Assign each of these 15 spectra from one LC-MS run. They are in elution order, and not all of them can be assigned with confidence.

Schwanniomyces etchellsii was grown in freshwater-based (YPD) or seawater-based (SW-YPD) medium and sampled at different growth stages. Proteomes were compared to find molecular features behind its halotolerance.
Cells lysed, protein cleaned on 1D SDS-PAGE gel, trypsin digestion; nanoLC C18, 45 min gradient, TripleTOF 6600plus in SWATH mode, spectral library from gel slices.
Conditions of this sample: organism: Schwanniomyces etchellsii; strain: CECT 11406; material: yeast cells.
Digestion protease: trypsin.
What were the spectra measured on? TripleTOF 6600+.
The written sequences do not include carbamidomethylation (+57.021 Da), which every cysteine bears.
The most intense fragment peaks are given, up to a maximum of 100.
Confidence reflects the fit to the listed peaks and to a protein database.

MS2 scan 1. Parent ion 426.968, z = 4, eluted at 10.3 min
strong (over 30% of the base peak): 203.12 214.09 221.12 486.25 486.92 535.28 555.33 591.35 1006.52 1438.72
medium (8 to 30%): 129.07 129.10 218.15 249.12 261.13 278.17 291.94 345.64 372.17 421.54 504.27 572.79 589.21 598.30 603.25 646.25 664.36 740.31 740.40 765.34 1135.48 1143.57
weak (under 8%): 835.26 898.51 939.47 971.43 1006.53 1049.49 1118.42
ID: TFEALHGQEHPSPVR (strong, 90%)
Matched peaks: 221.12 a2, 249.12 b2, 278.17 y5(2+), 486.25 y13(3+), 535.28 y14(3+), 555.33 y5, 664.36 y12(2+), 1006.52 y9, 1143.57 y10, 1438.72 y13-18

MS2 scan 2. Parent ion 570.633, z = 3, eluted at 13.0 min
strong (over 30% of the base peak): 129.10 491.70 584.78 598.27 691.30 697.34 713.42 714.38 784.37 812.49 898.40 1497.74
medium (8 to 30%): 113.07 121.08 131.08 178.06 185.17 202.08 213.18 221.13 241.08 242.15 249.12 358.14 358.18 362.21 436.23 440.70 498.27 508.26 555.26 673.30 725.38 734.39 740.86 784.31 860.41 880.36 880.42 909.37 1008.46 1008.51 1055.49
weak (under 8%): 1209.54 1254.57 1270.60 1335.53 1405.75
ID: IVVKDSAVNSVCYGAK (strong, 90%)
Matched peaks: 129.10 y1-18, 185.17 a2, 202.08 internal NS, 440.70 y8-18(2+), 598.27 y5, 697.34 y6, 713.42 b7, 740.86 y14-17(2+), 784.37 y7, 812.49 b8, 1497.74 y14

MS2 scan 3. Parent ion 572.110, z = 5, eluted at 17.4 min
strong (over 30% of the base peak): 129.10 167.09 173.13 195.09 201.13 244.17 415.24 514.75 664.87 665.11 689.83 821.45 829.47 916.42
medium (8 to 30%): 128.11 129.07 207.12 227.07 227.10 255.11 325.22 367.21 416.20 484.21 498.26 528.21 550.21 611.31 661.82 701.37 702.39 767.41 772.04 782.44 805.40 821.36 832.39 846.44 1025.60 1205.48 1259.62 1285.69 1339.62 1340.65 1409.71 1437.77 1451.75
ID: SIGHPGSMHLRPISTPYPVKESLQPK (weak, 60%); or something else (weak, 40%)
Matched peaks: 129.10 y1-18, 173.13 a2, 244.17 y2, 325.22 internal PVK, 415.24 y7(2+), 611.31 b17(3+), 701.37 y6, 821.45 y22(3+), 829.47 y7, 1025.60 y9

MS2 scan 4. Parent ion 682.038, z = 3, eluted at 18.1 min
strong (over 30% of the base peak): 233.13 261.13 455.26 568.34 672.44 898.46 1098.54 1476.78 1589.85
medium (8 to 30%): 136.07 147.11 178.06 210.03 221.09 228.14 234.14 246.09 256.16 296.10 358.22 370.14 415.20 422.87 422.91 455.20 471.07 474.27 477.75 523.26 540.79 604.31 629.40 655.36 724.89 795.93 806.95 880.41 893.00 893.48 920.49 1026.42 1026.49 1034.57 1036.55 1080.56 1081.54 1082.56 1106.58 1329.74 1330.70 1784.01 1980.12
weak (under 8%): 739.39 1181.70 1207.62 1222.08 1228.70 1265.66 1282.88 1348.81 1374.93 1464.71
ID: M(ox)LTAHQLSLSHQLLPPNK (strong, 90%)
Matched peaks: 228.14 y4(2+), 233.13 a2, 261.13 b2, 415.20 b4-18, 455.26 y4, 540.79 b10-18(2+), 568.34 y5, 898.46 b8, 1034.57 b10-64, 1080.56 b10-18, 1081.54 b10-17, 1098.54 b10, 1329.74 y12-17, 1476.78 b13, 1589.85 b14, 1784.01 y16

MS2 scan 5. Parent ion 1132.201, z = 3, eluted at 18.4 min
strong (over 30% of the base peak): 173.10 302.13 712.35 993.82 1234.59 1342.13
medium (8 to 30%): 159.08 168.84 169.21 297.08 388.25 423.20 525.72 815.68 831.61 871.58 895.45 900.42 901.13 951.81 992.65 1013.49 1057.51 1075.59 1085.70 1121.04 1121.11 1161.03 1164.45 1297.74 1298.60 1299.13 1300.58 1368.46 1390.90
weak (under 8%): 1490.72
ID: TAEDPVVSEPEPMETSKSEADAAKAEGNTLYK (weak, 60%); or something else (weak, 40%)
Matched peaks: 302.13 b3, 712.35 b7, 895.45 y8, 1121.04 y21(2+), 1298.60 y24(2+), 1342.13 y25(2+)

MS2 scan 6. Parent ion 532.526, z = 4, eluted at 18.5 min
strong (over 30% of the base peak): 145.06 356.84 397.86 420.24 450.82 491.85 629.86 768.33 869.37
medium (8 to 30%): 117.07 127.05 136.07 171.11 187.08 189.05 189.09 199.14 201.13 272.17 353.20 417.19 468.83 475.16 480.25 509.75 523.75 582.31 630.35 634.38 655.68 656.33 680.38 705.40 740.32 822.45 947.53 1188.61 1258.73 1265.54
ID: GSENSHGVTPTLLEAAYKPR (strong, 90%)
Matched peaks: 127.05 b2-18, 136.07 Imm-Y, 272.17 y2, 420.24 y11(3+), 629.86 y11(2+), 634.38 y5, 680.38 y12(2+), 705.40 y6, 768.33 b8, 869.37 b9, 947.53 y8, 1258.73 y11

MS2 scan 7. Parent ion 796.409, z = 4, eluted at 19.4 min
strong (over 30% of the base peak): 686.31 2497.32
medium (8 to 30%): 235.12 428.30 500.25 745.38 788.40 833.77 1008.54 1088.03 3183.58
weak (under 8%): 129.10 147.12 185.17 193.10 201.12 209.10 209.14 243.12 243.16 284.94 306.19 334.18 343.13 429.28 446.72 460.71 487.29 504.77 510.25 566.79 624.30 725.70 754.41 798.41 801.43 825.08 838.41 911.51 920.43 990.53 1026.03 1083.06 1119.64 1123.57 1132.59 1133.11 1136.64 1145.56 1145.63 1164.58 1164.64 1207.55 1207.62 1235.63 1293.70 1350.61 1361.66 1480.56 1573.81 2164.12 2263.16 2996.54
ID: ADLRDDPHVLDELADKNEKPISLEQGHK (strong, 90%)
Matched peaks: 129.10 y1-18, 201.12 internal IS, 235.12 internal PH, 334.18 internal PHV, 460.71 b8(2+), 500.25 internal DLRD, 510.25 b9(2+), 566.79 b10(2+), 624.30 b11(2+), 686.31 b6, 725.70 b19(3+), 745.38 b13(2+), 754.41 y13(2+), 798.41 y7, 838.41 b15(2+), 911.51 y8, 920.43 b8, 990.53 y9-18, 1008.54 y9, 1026.03 y18(2+), 1088.03 b19(2+), 1123.57 y20-17(2+), 1132.59 b10, 1136.64 y10, 2164.12 y19, 2263.16 y20, 2497.32 y22, 2996.54 y26

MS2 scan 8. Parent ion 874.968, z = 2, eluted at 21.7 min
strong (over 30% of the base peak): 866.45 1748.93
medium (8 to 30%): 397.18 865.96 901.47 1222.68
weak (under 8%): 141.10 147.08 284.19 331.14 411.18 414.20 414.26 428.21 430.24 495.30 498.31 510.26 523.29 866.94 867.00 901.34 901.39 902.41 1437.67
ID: QDAVLLHALTQEPASR (strong, 90%)
Matched peaks: 397.18 b4-17, 414.20 b4, 430.24 y4, 510.26 b5-17, 523.29 b10-17(2+), 865.96 precursor-18(2+), 866.45 precursor-17(2+), 901.47 y8, 1222.68 y11, 1748.93 precursor

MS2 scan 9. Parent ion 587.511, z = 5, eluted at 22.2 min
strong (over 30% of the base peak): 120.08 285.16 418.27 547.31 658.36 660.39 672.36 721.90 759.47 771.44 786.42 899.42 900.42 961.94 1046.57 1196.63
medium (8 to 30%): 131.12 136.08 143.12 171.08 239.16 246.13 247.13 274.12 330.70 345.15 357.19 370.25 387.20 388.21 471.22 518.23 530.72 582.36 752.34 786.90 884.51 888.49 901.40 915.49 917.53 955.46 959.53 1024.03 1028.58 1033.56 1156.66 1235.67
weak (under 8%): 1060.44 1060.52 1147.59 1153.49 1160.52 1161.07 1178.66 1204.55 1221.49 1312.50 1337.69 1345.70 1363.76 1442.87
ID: (pyro)-QKKPIHAEPPSFVEQSTSAEVLETGIK (very strong, 99%)
Matched peaks: 120.08 Imm-F, 330.70 y6(2+), 418.27 y4, 547.31 y5, 660.39 y6, 672.36 b12(2+), 721.90 b13(2+), 759.47 y7, 786.42 b14(2+), 786.90 y15-18(2+), 888.49 y8, 915.49 b8, 959.53 y9, 1046.57 y10, 1196.63 b11, 1337.69 b25(2+), 1345.70 y13-17

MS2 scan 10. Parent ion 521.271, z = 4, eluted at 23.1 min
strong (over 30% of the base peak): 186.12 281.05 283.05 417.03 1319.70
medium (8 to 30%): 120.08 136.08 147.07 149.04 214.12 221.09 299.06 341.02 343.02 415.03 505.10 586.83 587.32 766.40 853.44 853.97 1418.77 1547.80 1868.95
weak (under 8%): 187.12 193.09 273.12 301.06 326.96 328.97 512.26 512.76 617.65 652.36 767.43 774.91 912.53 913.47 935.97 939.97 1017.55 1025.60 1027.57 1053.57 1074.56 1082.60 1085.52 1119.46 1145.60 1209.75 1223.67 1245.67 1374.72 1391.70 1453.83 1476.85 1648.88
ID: NVYGTEVFELNEKLRDR (strong, 90%)
Matched peaks: 120.08 Imm-F, 136.08 Imm-Y, 186.12 a2, 214.12 b2, 273.12 y2-17, 586.83 y9(2+), 853.44 y14(2+), 913.47 y7-17, 1025.60 y8-18, 1319.70 y10, 1418.77 y11, 1547.80 y12, 1648.88 y13, 1868.95 y15

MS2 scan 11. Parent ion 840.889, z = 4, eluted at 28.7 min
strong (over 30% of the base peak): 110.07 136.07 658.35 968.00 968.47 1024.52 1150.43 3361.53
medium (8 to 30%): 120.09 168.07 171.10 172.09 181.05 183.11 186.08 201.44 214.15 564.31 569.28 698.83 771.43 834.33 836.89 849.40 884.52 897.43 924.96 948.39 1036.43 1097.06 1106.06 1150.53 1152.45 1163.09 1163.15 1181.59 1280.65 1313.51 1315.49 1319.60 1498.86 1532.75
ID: DSHFADAYENYLSTTLHDDGSHLLPEKER (strong, 90%)
Matched peaks: 110.07 Imm-H, 136.07 Imm-Y, 658.35 y5, 771.43 y6, 884.52 y7, 968.00 y17(2+), 1024.52 y18(2+), 1097.06 y19-18(2+), 1106.06 y19(2+), 1150.43 b10, 1163.09 y20(2+), 1280.65 y11, 1313.51 b11, 1532.75 y13

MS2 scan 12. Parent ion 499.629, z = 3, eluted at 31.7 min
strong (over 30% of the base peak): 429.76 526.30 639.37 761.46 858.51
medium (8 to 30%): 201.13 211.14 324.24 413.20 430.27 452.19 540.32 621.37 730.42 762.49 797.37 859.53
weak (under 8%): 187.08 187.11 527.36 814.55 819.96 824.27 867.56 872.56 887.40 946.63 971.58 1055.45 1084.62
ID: VTDPLLPPLQLYK (strong, 90%)
Matched peaks: 211.14 internal PL, 413.20 b4, 429.76 y7(2+), 639.37 b6, 761.46 y6, 858.51 y7

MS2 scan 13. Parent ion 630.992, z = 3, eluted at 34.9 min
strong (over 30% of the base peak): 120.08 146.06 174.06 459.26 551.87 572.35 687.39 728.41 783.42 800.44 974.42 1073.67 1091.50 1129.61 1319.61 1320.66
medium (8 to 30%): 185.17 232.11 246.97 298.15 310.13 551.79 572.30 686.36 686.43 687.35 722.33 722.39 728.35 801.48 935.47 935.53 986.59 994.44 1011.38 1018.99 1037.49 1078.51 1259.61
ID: (ac)-MDFTKPETVLDLGNIR (strong, 90%)
Matched peaks: 120.08 Imm-F, 174.06 b1, 459.26 y4, 572.35 y5, 728.41 y13(2+), 783.42 y7-17, 974.42 b8-18, 1091.50 b9, 1129.61 y10, 1319.61 b11

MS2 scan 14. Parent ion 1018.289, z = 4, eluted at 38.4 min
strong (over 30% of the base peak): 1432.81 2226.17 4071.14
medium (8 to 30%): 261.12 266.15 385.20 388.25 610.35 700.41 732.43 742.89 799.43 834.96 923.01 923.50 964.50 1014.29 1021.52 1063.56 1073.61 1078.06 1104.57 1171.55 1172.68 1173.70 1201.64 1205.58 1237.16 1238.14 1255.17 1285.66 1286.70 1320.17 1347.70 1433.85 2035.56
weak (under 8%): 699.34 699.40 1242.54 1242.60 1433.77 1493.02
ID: KAEVSLAALTAYEHIASGNDLAPSVEPYVVELTKDVAAK (strong, 90%)
Matched peaks: 610.35 b6-18, 699.40 b7, 732.43 y7, 742.89 b14(2+), 799.43 b15(2+), 834.96 b16(2+), 923.01 y17(2+), 1021.52 b20(2+), 1063.56 y20-18(2+), 1073.61 y10, 1078.06 b21(2+), 1104.57 b22-18(2+), 1172.68 y11, 1201.64 y23(2+), 1237.16 y24(2+), 1255.17 b25(2+), 1347.70 b13, 1432.81 y13, 2226.17 b22

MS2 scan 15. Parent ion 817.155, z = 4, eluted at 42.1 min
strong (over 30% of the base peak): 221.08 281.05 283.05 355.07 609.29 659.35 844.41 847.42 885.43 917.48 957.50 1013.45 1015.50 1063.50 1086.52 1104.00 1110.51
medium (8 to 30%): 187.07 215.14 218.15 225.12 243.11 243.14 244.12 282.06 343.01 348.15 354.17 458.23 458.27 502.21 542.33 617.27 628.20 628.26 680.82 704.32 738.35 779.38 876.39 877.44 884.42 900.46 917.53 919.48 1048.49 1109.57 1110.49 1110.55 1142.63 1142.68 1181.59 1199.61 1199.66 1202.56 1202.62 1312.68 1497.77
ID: SGVSSQINALLAPIRAEFDADPEFQDFEAK (strong, 90%)
Matched peaks: 218.15 y2, 348.15 internal AEF, 609.29 y5, 659.35 b7, 844.41 b9, 884.42 y7, 919.48 b18-17(2+), 957.50 b10, 1013.45 y8, 1110.51 y9, 1202.62 y21-18(2+)